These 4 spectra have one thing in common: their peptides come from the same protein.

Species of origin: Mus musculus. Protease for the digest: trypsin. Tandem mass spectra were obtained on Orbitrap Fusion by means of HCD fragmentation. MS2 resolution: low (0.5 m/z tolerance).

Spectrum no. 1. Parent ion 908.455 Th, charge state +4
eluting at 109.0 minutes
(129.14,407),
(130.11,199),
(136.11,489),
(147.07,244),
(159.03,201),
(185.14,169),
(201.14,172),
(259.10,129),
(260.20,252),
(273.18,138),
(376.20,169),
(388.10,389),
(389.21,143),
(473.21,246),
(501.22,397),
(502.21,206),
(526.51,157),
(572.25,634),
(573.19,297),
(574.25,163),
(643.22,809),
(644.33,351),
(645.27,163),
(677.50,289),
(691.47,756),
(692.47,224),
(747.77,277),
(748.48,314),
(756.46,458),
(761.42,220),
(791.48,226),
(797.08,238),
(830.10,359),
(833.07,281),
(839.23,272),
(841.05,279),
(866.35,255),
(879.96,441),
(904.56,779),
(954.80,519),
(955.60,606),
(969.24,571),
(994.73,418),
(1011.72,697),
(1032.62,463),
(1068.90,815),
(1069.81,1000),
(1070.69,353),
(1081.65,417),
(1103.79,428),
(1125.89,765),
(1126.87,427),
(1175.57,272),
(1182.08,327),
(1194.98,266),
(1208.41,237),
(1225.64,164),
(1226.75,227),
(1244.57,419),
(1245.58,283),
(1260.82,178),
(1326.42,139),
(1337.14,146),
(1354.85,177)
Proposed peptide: DGVEDHSPLMYHISLVDLLAACAEGKNVYTEIK (confidence 0.99)
Identified fragments: y21²⁺ = 1125.89; b12²⁺ = 691.47; b18²⁺ = 1011.72; y18²⁺ = 969.24; Imm-Y = 136.11; b25³⁺ = 879.96; b20²⁺ = 1103.79; b11 = 1244.57; y8 = 994.73; b10 = 1081.65; y1-H2O = 129.14; b11 iso1 = 1245.58; y7 = 866.35; y2 = 260.20; y1 = 147.07; b14²⁺ = 791.48; y12 = 1354.85; y9²⁺ = 526.51

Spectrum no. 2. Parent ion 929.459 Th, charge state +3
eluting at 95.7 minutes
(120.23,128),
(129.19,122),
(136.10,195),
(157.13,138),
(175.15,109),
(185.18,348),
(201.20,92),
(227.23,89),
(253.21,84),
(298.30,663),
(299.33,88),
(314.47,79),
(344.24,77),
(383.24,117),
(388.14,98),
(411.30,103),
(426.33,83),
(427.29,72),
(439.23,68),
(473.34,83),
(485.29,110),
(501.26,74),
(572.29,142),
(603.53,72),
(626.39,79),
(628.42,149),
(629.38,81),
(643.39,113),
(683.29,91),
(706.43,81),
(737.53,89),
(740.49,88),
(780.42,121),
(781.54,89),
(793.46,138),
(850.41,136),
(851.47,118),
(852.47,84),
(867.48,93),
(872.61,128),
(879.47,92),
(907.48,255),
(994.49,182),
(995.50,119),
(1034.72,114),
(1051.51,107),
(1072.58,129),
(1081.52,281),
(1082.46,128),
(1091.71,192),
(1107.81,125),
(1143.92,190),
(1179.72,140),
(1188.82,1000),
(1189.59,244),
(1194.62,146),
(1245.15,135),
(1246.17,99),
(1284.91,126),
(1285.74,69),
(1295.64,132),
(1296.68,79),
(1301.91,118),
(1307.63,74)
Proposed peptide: AILLPMDLDAHMSALLSSGGSCSAAAQR (confidence 0.99)
Identified fragments: y24²⁺ = 1188.82; b3 = 298.30; b2 = 185.18; y12 = 1081.52; y10 = 907.48; y11 = 994.49; y13 = 1194.62; y24-H2O²⁺ = 1179.72; y1-H2O or a2 = 157.13; y8 = 793.46; y9 = 850.41; y25²⁺ = 1245.15; y12 iso1 = 1082.46; y11 iso1 = 995.50; y26²⁺ = 1301.91; y1 = 175.15; b4 = 411.30; y18²⁺ or b8 = 867.48; b14²⁺ = 740.49; y7 = 706.43; y14 = 1307.63; y6 = 603.53

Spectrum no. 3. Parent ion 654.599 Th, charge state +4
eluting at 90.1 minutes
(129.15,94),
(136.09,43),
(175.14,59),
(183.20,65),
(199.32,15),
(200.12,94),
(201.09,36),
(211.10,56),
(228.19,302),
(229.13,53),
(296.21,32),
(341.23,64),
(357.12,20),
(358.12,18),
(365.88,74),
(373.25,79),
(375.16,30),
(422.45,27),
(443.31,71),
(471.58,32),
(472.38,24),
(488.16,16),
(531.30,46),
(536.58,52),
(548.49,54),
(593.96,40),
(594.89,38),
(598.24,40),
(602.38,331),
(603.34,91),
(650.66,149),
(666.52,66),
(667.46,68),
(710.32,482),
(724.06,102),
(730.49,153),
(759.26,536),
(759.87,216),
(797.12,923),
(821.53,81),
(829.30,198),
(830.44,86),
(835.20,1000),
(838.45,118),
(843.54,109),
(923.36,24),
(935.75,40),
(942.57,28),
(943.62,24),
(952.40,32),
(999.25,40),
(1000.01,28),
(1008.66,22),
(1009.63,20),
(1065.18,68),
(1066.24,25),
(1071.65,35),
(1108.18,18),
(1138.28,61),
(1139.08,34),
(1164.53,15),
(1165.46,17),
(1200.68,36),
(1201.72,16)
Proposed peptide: INLFMQFRDHLEEVLKGGDVVR (confidence 0.99)
Identified fragments: y21³⁺ = 835.20; y20³⁺ = 797.12; y19³⁺ = 759.26; y18³⁺ or b18³⁺ = 710.32; y6 = 602.38; b2 = 228.19; y7 = 730.49; y8 = 843.54; a2 = 200.12; y6 iso1 = 603.34; y3 = 373.25; y7²⁺ = 365.88; b3 = 341.23; y19²⁺ = 1138.28; y1 = 175.14; b2-NH3 = 211.10; y11 = 1200.68; y10 = 1071.65; y9 = 942.57; y8²⁺ = 422.45; y11 iso1 = 1201.72

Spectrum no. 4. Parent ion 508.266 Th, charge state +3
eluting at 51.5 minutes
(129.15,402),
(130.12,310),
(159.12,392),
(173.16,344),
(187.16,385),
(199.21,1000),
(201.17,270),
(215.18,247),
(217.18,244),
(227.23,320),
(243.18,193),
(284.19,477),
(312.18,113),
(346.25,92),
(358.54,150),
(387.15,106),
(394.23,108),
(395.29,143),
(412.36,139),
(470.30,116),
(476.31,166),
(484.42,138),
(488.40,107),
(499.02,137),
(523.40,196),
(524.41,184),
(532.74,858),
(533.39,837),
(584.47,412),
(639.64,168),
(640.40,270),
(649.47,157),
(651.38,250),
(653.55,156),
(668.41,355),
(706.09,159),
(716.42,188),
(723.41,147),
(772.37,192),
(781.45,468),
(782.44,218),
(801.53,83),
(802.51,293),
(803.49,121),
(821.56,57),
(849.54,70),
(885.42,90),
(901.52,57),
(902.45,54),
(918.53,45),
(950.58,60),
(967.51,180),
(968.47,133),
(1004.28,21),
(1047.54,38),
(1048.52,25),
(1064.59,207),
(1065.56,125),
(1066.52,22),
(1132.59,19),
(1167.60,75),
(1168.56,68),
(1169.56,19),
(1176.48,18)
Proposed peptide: LLECPWLQQQHK (confidence 0.99)
Identified fragments: a2 = 199.21; y8²⁺ = 532.74; y2 = 284.19; y6 = 781.45; y9²⁺ = 584.47; y1-H2O = 129.15; Imm-W = 159.12; y5 = 668.41; b2 = 227.23; y5-NH3 = 651.38; y6 iso1 = 782.44; y8 = 1064.59; y7 = 967.51; y3-NH3 = 395.29; y3 = 412.36; y7²⁺ = 484.42; y7 iso1 = 968.47; y8 iso1 = 1065.56; y3-H2O = 394.23; y9 = 1167.60; y9 iso1 = 1168.56; y7-NH3 = 950.58; y8-NH3 = 1047.54; y8-NH3 iso1 = 1048.52

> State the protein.
Inositol 1,4,5-trisphosphate-gated calcium channel ITPR3 (Itpr3, P70227).